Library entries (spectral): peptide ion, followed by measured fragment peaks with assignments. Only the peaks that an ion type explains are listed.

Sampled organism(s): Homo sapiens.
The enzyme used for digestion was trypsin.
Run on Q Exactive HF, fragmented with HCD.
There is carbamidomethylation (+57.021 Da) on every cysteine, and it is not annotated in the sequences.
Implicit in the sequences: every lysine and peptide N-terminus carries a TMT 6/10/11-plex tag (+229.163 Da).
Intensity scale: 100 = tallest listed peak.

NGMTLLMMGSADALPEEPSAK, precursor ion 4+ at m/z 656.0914
157.097 8 (internal PS-CO)
159.077 7 (internal SA)
167.082 5 (internal PS-H2O)
185.092 6 (internal PS)
187.071 7 (internal AD)
199.108 30 (internal PE-CO)
209.092 5 (internal PE-H2O)
227.103 44 (internal PE)
230.170 34 (whole tag)
258.109 5 (internal ADA)
259.093 5 (internal EE)
274.103 8 (internal SAD)
316.203 17 (y4^2)
331.125 6 (internal GSAD)
344.213 6 (b1)
356.145 27 (internal PEE)
376.276 51 (y1)
401.235 10 (b2)
447.313 32 (y2)
504.281 6 (a3)
532.275 21 (b3)
534.345 51 (y3)
605.328 9 (a4)
613.388 4 (y4-H2O)
615.313 26 (b4-H2O)
631.398 95 (y4)
633.323 70 (b4)
718.412 16 (a5)
728.396 12 (b5-H2O)
742.430 9 (y5-H2O)
746.407 100 (b5)
760.439 10 (y5)
831.496 8 (a6)
859.491 90 (b6)
889.483 5 (y6)
986.536 30 (y7)
990.532 33 (b7)
1121.572 5 (b8)
Conf.: firm, 99%

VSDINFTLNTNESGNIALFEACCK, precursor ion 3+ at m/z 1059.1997
120.081 31 (Imm-F)
230.170 100 (whole tag)
329.237 7 (b1)
376.276 54 (y1)
531.298 18 (b3)
536.307 7 (y2)
644.382 10 (b4)
696.337 8 (y3)
758.425 15 (b5)
767.375 10 (y4)
896.415 5 (y5)
905.494 10 (b6)
1006.542 6 (b7)
1043.486 8 (y6)
Conf.: firm, 99%

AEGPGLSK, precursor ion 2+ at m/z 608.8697
230.170 100 (whole tag)
273.212 12 (a1)
301.207 15 (b1)
376.276 19 (y1)
402.255 11 (a2)
430.250 18 (b2)
463.308 13 (y2)
487.272 9 (b3)
576.393 2 (y3)
633.414 3 (y4)
641.345 9 (b5)
726.435 7 (a6)
730.466 12 (y5)
754.429 8 (b6)
787.487 15 (y6)
898.519 3 (y7-H2O)
916.531 6 (y7)
Conf.: firm, 99%